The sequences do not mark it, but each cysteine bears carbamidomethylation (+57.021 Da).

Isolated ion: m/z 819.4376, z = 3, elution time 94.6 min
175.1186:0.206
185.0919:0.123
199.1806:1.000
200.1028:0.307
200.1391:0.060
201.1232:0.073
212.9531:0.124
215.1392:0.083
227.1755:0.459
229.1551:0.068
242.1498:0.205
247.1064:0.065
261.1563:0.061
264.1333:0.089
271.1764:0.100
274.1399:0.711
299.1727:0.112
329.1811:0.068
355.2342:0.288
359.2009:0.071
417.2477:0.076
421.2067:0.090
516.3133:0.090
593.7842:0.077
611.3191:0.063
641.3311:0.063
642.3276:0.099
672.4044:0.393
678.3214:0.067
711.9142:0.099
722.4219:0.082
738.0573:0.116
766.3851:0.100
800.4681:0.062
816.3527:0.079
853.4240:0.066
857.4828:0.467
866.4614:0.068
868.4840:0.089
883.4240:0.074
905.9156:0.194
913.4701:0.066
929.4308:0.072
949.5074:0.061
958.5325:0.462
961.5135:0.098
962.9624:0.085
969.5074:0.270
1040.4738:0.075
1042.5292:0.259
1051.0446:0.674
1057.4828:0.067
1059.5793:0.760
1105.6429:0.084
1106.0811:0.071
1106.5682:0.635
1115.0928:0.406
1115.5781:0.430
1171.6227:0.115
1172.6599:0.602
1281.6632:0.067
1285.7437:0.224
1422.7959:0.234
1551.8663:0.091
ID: LLQYSDALEHLLTTGQGVVLER isolated at M+1
ID confidence: 0.85
Elemental formula: C109H179N29O35 | Theoretical neutral mass: 2454.3118 Da | Cleavages seen: 17 of 21 | From protein: NADH dehydrogenase [ubiquinone] 1 alpha subcomplex subunit 10, mitochondrial (NDUFA10, O95299) | Organism: Homo sapiens | Residues whose order the peaks leave open: S5-D6, A7-L8, G17-V18, L20-E21
Ions assigned: 175.1186 (y1) | 417.2477 (y3) | 516.3133 (y4) | 672.4044 (y6) | 800.4681 (y7) | 857.4828 (y8) | 958.5325 (y9) | 1059.5793 (y10) | 1172.6599 (y11) | 1285.7437 (y12) | 1422.7959 (y13) | 711.9142 (y13++) | 1551.8663 (y14) | 868.4840 (y16++) | 969.5074 (y18++) | 1051.0446 (y19++) | 1115.0928 (y20++) | 1171.6227 (y21++) | 227.1755 (b2) | 355.2342 (b3) | 642.3276 (b11++) | 1042.5292 (y19-NH3++) | 1106.0811 (y20-H2O++) | 1106.5682 (y20-NH3++) | 961.5135 (b18-H2O++) | 199.1806 (a2) | 215.1392 (int. LT) | 242.1498 (int. LQ)

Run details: The sample was prepared from Homo sapiens. Conditions of this sample: material: lung tissue; clinical group: adjacent non-malignant lung tissue; method: nanoLC-MS/MS, Q Exactive Plus, data-dependent, label-free. Cleavage enzyme: trypsin. The method of fragmentation was HCD.